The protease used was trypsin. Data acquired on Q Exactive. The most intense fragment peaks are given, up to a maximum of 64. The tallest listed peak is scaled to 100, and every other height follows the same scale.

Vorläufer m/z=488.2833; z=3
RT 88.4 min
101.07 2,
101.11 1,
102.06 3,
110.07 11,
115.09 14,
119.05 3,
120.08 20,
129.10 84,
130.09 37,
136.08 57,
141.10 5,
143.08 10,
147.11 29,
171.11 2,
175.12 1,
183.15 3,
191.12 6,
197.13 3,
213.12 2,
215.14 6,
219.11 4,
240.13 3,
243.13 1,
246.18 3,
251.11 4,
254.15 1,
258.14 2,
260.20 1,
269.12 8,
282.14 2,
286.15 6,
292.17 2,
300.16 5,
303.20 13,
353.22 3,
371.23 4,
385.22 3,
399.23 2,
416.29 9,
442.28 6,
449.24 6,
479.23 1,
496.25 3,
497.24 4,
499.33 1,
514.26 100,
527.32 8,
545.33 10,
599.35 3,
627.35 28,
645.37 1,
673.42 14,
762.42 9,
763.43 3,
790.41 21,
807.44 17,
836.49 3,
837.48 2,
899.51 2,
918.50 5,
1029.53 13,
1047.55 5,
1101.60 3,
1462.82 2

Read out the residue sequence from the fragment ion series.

The precursor, m/z 488.2833 with charge state 3+, has neutral mass 1461.828 Da.

The y series goes from the C-terminus, and its starting value is water plus a proton (19.018):
y1 147.11: +128.09 = K
y2 246.18: +99.07 = V
y3 303.20: +57.02 = G
y4 416.29: +113.09 = L/I
y5 545.33: +129.04 = E
y6 673.42: +128.09 = K
y7 836.49: +163.07 = Y
Whole peptide (MH+) minus the last y ion: 626.35 = a stretch of undetermined residues

b ions in order from the N-terminus, measured from a proton (1.007):
b2 286.15: +285.14 = possibly E + R, or V + W
b4 514.26: +228.11 = possibly D + L/I, or E + V, or M + P
b5 627.35: +113.09 = L/I
b6 790.41: +163.06 = Y
b7 918.50: +128.09 = K
b8 1047.55: +129.05 = E

These steps get as far as [gap 285.14][gap 228.11]LYKELGVK, leaving the gaps open. L = Leu or Ile.

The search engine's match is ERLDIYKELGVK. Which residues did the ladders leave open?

- ER: calculated 285.144, observed 285.14
- LD: calculated 228.111, observed 228.11
Total: 1461.819 Da calculated, 1461.828 Da from the precursor.

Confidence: near certain
What each peak is: {"b4": 514.26, "y1-H2O": 129.10, "imm. Y": 136.08, "y1-NH3": 130.09, "y1": 147.11, "b5": 627.35, "b6": 790.41, "y6": 673.42, "b8-H2O": 1029.53, "y3": 303.20, "y5": 545.33, "a6": 762.42, "y4": 416.29, "y5-H2O": 527.32, "b2-NH3": 269.12, "internal EL-CO": 215.14, "b3-H2O++": 191.12, "b2": 286.15, "internal ELG": 300.16, "b8": 1047.55, "b7": 918.50, "internal KEL": 371.23, "b4-NH3": 497.24, "y2": 246.18, "a1": 102.06, "a5": 599.35, "y7": 836.49, "internal KE-H2O": 240.13, "b4-H2O": 496.25, "internal RLD": 385.22, "internal KEL-H2O": 353.22, "internal LG": 171.11, "internal YK": 292.17, "internal KE": 258.14, "internal ELG-H2O": 282.14, "internal EL": 243.13, "imm. K": 101.11}